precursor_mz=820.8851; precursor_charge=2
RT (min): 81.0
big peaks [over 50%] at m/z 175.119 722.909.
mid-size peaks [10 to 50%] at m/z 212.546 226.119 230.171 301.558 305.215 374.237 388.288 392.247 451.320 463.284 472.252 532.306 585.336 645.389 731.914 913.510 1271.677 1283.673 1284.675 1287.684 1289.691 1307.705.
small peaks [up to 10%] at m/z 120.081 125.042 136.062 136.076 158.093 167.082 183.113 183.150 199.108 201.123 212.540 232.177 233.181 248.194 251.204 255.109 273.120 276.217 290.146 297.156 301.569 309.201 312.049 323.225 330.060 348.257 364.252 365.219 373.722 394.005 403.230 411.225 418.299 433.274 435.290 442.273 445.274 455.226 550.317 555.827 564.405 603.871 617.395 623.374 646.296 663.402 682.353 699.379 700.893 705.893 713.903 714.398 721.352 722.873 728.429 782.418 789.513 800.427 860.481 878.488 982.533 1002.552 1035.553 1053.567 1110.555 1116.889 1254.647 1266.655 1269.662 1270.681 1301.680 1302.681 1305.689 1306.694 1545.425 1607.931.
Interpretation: (+304.21)-SAS(+79.97)ITNLS(+79.97)LDR, probability 0.98
Modified residues: a TMTpro tag on the N-terminus, phosphorylation on S3 and phosphorylation on S8
Monoisotopic mass: 1639.7544 Da
Protein's organism: Mus musculus
Assignments: y1-NH3 158.093, y1 175.119, y2-NH3 273.120, y2 290.146, whole tag 305.215, a1 364.252, b1 392.247, y3 403.230, a2 435.290, b2-H2O 445.274, b2 463.284, y4-H3PO4 472.252, b3-H3PO4 532.306, y5-H3PO4 585.336, b4-H3PO4 645.389, y6-H3PO4 699.379, y7-H3PO4 800.427, b6-H3PO4 860.481, y8-H3PO4 913.510

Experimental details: The sample was obtained from Mus musculus. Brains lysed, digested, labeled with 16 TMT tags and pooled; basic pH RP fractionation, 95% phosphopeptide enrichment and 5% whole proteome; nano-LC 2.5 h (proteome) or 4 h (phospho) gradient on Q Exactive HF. Recorded for this sample: material: brain. Proteins were digested with trypsin. Measured on Q Exactive HF (HCD).